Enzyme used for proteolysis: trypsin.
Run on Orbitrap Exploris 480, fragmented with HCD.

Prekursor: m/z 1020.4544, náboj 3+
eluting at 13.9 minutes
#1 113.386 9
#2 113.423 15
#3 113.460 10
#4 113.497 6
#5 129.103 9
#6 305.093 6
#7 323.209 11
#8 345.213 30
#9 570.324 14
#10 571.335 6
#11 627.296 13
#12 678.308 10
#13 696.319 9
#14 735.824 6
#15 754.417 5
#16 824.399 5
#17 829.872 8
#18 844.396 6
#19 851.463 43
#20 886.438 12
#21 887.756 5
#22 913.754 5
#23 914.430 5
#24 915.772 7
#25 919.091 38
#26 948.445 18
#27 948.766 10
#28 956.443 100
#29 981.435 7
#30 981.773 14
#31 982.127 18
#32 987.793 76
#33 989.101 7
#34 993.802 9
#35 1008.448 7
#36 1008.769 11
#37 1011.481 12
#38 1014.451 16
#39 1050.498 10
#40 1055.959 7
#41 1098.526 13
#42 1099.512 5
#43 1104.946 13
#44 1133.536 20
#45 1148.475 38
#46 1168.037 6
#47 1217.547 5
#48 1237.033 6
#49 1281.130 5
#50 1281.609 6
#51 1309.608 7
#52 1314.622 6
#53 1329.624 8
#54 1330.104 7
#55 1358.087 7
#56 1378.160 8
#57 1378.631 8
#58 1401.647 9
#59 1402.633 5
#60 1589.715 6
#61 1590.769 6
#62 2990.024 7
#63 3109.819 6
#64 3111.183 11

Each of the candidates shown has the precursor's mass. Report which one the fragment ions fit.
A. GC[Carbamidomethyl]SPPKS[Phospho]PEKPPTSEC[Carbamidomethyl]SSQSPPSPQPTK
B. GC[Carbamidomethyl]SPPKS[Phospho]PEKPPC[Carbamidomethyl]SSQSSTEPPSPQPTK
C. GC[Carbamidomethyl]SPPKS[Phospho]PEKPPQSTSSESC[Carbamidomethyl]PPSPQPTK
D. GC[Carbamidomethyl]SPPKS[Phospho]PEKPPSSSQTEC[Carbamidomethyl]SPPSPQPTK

Result: C, GC[Carbamidomethyl]SPPKS[Phospho]PEKPPQSTSSESC[Carbamidomethyl]PPSPQPTK. How many b and y ions match? 13 for A, 13 for B, 21 for C and 15 for D.

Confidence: 0.99
Peak annotations: y_1-H2O at 129.103, b_3 at 305.093, int PPK at 323.209, y_3 at 345.213, y_5 at 570.324, b_6 at 627.296, b_7-H3PO4 at 696.319, b_13²⁺ at 735.824, y_7 at 754.417, b_16-H3PO4²⁺ at 824.399, b_15²⁺ at 829.872, y_8 at 851.463, y_25³⁺ at 919.091, y_18²⁺ at 956.443, b_18²⁺ at 981.435, precursor-H3PO4³⁺ at 987.793, y_9 at 1011.481, precursor-H2O³⁺ at 1014.451, b_10-H3PO4 at 1050.498, b_20-H3PO4²⁺ at 1055.959, y_10 at 1098.526, b_20²⁺ at 1104.946, y_21²⁺ at 1133.536, b_10 at 1148.475, y_22-H3PO4²⁺ at 1168.037, y_12 at 1314.622, y_24²⁺ at 1329.624, b_25²⁺ at 1358.087, y_25²⁺ at 1378.160, y_13 at 1401.647, y_15 at 1589.715